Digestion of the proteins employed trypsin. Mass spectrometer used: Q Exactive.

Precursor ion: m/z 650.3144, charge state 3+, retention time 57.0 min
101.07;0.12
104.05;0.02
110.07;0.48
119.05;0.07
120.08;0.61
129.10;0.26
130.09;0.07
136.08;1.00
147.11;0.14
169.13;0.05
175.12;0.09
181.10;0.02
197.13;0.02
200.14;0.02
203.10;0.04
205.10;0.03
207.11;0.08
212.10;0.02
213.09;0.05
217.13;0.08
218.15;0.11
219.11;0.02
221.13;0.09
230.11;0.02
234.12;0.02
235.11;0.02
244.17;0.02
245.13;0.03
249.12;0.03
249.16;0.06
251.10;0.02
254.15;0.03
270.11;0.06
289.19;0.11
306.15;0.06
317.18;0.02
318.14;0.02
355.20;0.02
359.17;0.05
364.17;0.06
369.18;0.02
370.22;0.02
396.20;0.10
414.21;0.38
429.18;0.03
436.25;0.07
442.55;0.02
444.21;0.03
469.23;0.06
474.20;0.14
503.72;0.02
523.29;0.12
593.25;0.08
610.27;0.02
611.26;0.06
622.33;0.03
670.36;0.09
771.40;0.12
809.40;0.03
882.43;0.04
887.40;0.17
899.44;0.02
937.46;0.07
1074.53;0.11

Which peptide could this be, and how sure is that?
YIHPFNDYQTFSFAAK - almost certain

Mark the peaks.
101.07: imm. Q, 110.07: imm. H, 120.08: imm. F, 129.10: y1-H2O+, 130.09: y1-NH3+, 136.08: imm. Y, 147.11: y1+, 200.14: y2-H2O+, 212.10: QT-H2O internal, 217.13: PF-CO internal, 218.15: y2+, 219.11: FA internal, 221.13: TF-CO internal, 230.11: QT internal, 245.13: PF internal, 249.12: TF internal, 249.16: a2+, 289.19: y3+, 306.15: SFA internal, 359.17: PFN internal, 396.20: b3-H2O+, 414.21: b3+, 436.25: y4+, 444.21: b7++, 474.20: PFND internal, 523.29: y5+, 670.36: y6+, 771.40: y7+, 882.43: y8-NH3+, 887.40: b7+

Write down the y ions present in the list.
y1, y2, y3, y4, y5, y6 and y7.

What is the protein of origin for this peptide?
Nicotinate phosphoribosyltransferase (pncB, A0A0B7H075, Treponema phagedenis), residues 388 to 403.

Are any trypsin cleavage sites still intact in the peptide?
No site was missed.

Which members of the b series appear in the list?
b3 and b7.